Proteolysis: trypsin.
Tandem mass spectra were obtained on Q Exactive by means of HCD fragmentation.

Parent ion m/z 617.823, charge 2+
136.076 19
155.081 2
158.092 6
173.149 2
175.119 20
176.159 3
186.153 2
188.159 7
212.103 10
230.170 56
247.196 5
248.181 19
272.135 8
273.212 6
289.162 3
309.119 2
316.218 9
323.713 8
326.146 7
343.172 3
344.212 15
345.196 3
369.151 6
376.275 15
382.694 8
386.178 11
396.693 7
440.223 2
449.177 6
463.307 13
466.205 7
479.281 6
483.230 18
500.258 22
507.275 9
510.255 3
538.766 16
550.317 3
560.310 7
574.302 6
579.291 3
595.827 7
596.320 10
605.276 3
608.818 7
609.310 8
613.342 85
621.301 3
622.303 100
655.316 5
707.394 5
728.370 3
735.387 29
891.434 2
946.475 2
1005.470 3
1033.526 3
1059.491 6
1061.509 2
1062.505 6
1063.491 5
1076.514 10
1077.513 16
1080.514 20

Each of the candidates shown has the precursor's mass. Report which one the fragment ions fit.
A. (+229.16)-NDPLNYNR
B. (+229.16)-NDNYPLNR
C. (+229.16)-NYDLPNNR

Answer: C ((+229.16)-NYDLPNNR).

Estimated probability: 99%
Fragment matches:
- imm Y, 136.076
- y(1)-NH3, 158.092
- y(1), 175.119
- internal-PN, 212.103
- whole tag, 230.170
- y(2)-NH3, 272.135
- y(2), 289.162
- a(1), 316.218
- internal-PNN, 326.146
- b(1), 344.212
- y(3)-NH3, 386.178
- a(2), 479.281
- y(4)-NH3, 483.230
- y(4), 500.258
- b(2), 507.275
- y(5)-NH3, 596.320
- b(3)-NH3, 605.276
- precursor-H2O²⁺, 608.818
- precursor-NH3²⁺, 609.310
- y(5), 613.342
- b(3), 622.303
- a(4), 707.394
- y(6), 728.370
- b(4), 735.387
- y(7), 891.434
- b(6), 946.475